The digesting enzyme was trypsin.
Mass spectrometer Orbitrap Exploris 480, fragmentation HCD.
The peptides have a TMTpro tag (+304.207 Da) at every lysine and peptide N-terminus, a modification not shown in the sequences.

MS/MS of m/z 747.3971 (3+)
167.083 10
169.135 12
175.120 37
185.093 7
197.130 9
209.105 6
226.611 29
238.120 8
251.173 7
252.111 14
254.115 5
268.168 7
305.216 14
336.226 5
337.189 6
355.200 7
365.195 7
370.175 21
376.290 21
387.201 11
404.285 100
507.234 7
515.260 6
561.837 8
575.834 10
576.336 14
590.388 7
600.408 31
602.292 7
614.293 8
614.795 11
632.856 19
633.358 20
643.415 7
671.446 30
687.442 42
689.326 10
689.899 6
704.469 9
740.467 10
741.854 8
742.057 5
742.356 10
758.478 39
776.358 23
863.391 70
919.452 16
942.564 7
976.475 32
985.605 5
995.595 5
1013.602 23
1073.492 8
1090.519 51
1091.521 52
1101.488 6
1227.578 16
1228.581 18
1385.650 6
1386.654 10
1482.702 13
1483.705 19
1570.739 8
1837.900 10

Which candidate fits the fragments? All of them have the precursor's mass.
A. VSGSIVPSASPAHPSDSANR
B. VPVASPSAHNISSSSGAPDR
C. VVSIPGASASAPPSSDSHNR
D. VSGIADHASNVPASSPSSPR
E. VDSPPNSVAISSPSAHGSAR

Option: B; peptide: VPVASPSAHNISSSSGAPDR.

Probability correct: 0.99
Annotated peaks:
- SP-H2O internal, 167.083
- PV-CO internal, 169.135
- y1, 175.120
- SP internal, 185.093
- PV internal, 197.130
- AH internal, 209.105
- HN internal, 252.111
- PVA internal, 268.168
- intact tag, 305.216
- PVAS internal, 355.200
- HNI internal, 365.195
- y3-NH3, 370.175
- a1, 376.290
- y3, 387.201
- b1, 404.285
- PSAHN internal, 507.234
- y5, 515.260
- b9 2+, 575.834
- b9 2+ M+1, 576.336
- b3, 600.408
- y6, 602.292
- y12 2+, 614.293
- y12 2+ M+1, 614.795
- b10 2+, 632.856
- b10 2+ M+1, 633.358
- b4, 671.446
- y7, 689.326
- b5-H2O, 740.467
- y15 2+, 741.854
- y15 2+ M+1, 742.356
- b5, 758.478
- y8, 776.358
- y9, 863.391
- b7, 942.564
- y10, 976.475
- a8, 985.605
- b8-H2O, 995.595
- b8, 1013.602
- y11-NH3, 1073.492
- y11, 1090.519
- y11 M+1, 1091.521
- y12, 1227.578
- y12 M+1, 1228.581
- y14, 1385.650
- y15, 1482.702
- y15 M+1, 1483.705